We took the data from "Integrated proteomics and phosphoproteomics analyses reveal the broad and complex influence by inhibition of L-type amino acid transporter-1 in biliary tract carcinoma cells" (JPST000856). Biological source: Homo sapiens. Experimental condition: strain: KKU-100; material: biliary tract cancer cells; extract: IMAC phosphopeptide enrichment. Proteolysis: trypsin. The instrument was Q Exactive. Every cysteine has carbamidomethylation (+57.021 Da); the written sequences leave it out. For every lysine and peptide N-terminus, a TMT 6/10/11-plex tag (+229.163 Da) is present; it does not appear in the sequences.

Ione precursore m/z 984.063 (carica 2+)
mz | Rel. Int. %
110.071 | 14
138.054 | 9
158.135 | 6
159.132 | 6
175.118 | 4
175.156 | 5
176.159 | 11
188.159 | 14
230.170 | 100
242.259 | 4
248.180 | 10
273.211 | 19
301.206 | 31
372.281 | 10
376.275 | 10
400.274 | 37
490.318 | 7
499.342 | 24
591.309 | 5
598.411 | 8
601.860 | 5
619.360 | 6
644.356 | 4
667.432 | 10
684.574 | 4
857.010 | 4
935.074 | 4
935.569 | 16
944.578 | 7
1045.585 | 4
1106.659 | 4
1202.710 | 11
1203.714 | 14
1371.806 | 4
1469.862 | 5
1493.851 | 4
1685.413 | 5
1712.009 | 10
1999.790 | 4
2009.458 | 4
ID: AVVVS[Phospho]PKEENK (very strong)
Modifications: phosphorylation on S5 | Calculated monoisotopic mass: 1966.1109 Da | Share of listed intensity explained: 65% | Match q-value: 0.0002 | Organism: Homo sapiens
Labelled peaks: [(376.28, "y1 +K"), (490.32, "y2 +N"), (619.36, "y3 +E"), (1202.71, "y6 +PKE"), (601.86, "y6²⁺"), (301.21, "b1 +A"), (400.27, "b2 +V"), (499.34, "b3 +V"), (598.41, "b4 +V"), (1469.86, "y9-H3PO4"), (667.43, "b5-H3PO4"), (273.21, "a1"), (372.28, "a2"), (935.07, "p-H3PO4²⁺"), (230.17, "cleaved tag"), (1203.71, "y6+i")]